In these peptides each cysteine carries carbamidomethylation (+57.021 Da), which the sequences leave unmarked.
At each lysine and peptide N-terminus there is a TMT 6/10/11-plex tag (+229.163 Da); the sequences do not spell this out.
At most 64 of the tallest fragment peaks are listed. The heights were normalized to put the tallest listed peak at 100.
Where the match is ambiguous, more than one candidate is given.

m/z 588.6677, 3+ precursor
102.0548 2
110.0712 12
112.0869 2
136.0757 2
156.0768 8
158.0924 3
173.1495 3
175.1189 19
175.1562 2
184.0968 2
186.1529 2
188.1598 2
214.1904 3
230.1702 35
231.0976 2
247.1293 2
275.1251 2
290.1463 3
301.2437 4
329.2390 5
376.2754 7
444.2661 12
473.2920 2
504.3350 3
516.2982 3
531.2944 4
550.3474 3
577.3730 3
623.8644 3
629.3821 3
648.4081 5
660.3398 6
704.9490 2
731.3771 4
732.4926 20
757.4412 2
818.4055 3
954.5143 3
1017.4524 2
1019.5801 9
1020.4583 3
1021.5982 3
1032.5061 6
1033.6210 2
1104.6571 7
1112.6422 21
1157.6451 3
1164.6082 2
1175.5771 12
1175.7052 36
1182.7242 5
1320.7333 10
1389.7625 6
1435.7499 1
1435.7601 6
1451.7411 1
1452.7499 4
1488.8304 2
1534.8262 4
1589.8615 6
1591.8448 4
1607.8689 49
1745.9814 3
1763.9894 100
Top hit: VDSEASVDKVTR - firm, 99%
Modified residues: only the fixed ones
Calculated mass: 1762.9831 Da
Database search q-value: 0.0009
From protein: Delta-1-pyrroline-5-carboxylate synthase (ALDH18A1, P54886)
Organism: Homo sapiens
Observed mass: 1762.981 Da
Order not shown by the fragments: V7-D8
Fragment annotation:
102.0548,imm. E
112.0869,imm. R-NH3
158.0924,y1-NH3+
175.1189,y1+
230.1702,intact tag
301.2437,a1+
329.2390,b1+
444.2661,b2+
531.2944,b3+
660.3398,b4+
731.3771,b5+
732.4926,y4+
818.4055,b6+
1032.5061,b8+
1033.6210,y7+
1104.6571,y8+
1320.7333,y10+
1389.7625,b9+
1435.7601,y11+
1488.8304,b10+
1763.9894,p+

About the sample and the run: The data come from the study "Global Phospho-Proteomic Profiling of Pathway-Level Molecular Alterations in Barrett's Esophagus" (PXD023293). The sample was prepared from Homo sapiens. Sample details: material: esophageal biopsy; multiplexed: Barrett's esophagus, paired adjacent normal and non-Barrett's control biopsies. Protease: trypsin. Data were collected on Q Exactive HF-X. The software merged each recognised isotope cluster into one peak at charge 1.